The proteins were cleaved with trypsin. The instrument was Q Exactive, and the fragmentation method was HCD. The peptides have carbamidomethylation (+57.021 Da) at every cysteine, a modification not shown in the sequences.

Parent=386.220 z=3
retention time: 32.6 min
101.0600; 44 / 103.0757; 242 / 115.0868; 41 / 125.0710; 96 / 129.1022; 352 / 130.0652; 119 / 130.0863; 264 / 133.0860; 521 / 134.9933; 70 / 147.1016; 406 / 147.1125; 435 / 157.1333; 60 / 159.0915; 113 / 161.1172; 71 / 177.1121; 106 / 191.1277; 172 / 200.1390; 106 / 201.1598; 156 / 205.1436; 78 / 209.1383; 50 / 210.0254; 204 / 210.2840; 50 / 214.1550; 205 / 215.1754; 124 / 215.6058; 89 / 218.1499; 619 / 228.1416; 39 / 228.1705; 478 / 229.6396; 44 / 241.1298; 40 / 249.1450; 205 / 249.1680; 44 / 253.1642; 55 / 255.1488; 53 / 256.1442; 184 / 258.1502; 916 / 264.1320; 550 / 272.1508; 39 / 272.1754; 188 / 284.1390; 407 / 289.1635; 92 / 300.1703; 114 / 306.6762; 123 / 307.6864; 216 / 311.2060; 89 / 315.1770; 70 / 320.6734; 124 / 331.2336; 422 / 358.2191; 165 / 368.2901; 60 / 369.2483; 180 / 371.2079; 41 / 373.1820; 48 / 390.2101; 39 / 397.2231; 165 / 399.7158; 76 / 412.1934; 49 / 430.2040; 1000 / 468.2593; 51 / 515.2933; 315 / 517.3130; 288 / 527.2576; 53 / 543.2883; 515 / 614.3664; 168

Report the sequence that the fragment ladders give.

Precursor m/z 386.220, charge 3+, neutral mass 1155.638 Da.

y series, reading in from the C-terminus, initial value water plus a proton (19.018):
y1 147.1125: +128.0947 = K
y2 218.1499: +71.0374 = A
y3 331.2336: +113.0837 = L/I
y4 517.3130: +186.0794 = W
y5 614.3664: +97.0534 = P
End of the y ladder to MH+: 542.28 = an unread stretch

Reading from the N-terminal end, the b series starts at a proton (1.007):
b 315.1770: +314.1697 = a gap (could be K + W, in either order)
b 430.2040: +115.0270 = D
b 543.2883: +113.0843 = L/I

The steps fix <gap 314.1697>DLPWLAK, where a mass stands for residues that they leave open. Leu and Ile weigh the same, so both are written L.

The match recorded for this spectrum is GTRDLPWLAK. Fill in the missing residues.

314.1697: GTR, 314.170 by calculation
Its calculated mass is 1155.640 Da, and the precursor gives 1155.638.

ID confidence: near certain, 99%
Matched peaks: 147.11 is y1, 218.15 is y2, 331.23 is y3, 517.31 is y4, 614.37 is y5, 307.69 is y5++, 315.18 is b3, 430.20 is b4, 215.61 is b4++, 543.29 is b5, 272.15 is b5++, 320.67 is b6++, 129.10 is y1-H2O, 130.09 is y1-NH3, 200.14 is y2-H2O, 412.19 is b4-H2O, 515.29 is a5, 371.21 is int. WLA, 373.18 is int. TRD, 397.22 is int. LPW, 468.26 is int. PWLA, 159.09 is imm(W)